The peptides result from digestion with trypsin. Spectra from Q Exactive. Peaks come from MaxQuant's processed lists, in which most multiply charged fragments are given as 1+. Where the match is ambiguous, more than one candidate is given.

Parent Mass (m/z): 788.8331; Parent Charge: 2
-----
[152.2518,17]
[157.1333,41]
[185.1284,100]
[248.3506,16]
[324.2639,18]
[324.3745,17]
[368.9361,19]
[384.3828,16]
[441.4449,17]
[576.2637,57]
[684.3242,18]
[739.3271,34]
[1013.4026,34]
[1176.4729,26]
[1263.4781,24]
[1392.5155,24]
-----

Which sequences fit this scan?
LAESYC(+57.02)NYGEQDK (99%)

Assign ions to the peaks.
157.1333	a2
185.1284	b2
576.2637	y5
739.3271	y6
1013.4026	y8
1176.4729	y9

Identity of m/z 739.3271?
m/z: 739.3271 | Ion: y6 | Description: the last 6 residues (YGEQDK), charge 1+